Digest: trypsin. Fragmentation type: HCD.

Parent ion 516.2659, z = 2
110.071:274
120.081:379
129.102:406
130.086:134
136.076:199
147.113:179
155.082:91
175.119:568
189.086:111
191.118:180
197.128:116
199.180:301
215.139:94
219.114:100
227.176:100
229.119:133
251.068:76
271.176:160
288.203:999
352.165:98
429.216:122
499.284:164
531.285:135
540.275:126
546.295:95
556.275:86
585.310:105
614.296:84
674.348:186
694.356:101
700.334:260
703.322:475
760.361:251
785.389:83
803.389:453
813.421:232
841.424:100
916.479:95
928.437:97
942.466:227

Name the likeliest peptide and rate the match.
AFLDAQNPR, 99%

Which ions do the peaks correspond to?
175.119 -> y1 | 585.310 -> y5 | 700.334 -> y6 | 813.421 -> y7 | 219.114 -> b2 | 760.361 -> b7 | 429.216 -> b4-18 | 191.118 -> a2 | 120.081 -> immonium F

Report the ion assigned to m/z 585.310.
Ion y5 is the peak at m/z 585.310: the last 5 residues (AQNPR), charge 1+.

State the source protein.
Rho guanine nucleotide exchange factor TIAM1 (Tiam1, Q60610, Mus musculus), residues 1167 to 1175.

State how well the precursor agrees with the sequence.
Compared with the calculated m/z (516.2671), the error amounts to -2.3 ppm.